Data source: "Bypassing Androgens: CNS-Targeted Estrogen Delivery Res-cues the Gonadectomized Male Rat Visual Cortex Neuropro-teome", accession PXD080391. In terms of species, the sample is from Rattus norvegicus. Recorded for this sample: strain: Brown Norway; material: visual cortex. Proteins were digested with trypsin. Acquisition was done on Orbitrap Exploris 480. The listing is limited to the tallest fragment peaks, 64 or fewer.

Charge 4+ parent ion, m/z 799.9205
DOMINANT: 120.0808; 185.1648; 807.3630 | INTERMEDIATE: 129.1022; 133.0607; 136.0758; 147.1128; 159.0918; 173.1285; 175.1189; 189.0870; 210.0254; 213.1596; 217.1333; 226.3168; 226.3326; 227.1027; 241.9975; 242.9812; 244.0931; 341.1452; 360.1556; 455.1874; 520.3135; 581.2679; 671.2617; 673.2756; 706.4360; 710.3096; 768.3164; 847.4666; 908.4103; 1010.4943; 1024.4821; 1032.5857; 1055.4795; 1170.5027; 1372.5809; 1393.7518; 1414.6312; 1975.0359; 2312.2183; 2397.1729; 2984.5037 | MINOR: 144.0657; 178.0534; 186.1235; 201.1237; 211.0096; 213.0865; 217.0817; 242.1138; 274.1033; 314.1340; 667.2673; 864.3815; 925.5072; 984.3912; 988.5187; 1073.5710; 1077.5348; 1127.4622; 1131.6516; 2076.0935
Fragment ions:
175.1189	y1 +R
847.4666	y7
1032.5857	y9 +GK
1131.6516	y10 +V
1393.7518	y12 +DF
1975.0359	y17
2076.0935	y18 +T
2312.2183	y20 +HV
2984.5037	y27
213.1596	b2 +IV
185.1648	a2
274.1033	int SGE
341.1452	int PEN
120.0808	F immonium
Plausible peptides: {"IVSGEAQTVHVTPENLQDFVGKPVFTVER": "90%"}
PTMs: none
Formula: C143H226N38O45
Theoretical neutral mass: 3195.6564 Da
Error: -1.1 ppm
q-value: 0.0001